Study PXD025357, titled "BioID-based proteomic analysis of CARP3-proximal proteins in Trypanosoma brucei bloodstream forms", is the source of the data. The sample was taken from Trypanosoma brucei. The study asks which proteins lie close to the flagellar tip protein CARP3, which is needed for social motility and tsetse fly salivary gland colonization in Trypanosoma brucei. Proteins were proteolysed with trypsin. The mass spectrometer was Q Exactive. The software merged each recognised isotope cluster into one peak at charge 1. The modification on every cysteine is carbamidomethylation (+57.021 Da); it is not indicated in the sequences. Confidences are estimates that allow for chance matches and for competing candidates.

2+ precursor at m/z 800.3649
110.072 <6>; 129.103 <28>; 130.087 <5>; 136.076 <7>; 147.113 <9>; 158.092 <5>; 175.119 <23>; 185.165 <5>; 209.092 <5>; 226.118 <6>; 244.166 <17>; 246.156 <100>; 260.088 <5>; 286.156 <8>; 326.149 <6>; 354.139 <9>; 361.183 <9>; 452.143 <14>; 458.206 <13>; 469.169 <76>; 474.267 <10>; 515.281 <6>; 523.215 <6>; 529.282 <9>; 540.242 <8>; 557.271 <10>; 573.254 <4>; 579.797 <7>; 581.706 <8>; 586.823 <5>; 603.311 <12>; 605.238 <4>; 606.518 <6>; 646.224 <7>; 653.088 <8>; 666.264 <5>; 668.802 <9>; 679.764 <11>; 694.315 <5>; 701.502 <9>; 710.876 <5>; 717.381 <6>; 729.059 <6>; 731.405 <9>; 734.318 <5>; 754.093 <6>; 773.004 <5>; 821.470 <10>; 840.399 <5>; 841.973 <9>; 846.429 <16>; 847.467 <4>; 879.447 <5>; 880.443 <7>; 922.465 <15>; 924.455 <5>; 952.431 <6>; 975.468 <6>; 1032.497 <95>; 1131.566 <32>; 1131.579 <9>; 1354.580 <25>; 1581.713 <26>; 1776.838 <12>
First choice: [Gln->pyro-Glu]-QGANDVGEDKELDAR
Posterior probability: 99%
Not ruled out: nothing close
Mods: cyclisation to pyroglutamate on the N-terminus
Theoretical neutral mass: 1598.7172 Da
Mass error: -1.2 ppm
Backbone bonds with an ion: 11 of 14
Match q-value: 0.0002
Precursor neutral mass: 1598.715 Da
Order not shown by the fragments: Q1-N4
Annotation: 158.092 (y1-NH3), 175.119 (y1), 246.156 (y2), 326.149 (a4), 354.139 (b4), 361.183 (y3), 452.143 (b5-NH3), 469.169 (b5), 474.267 (y4), 603.311 (y5), 731.405 (y6), 846.429 (y7), 975.468 (y8), 1032.497 (y9), 1131.566 (y10), 1354.580 (b13)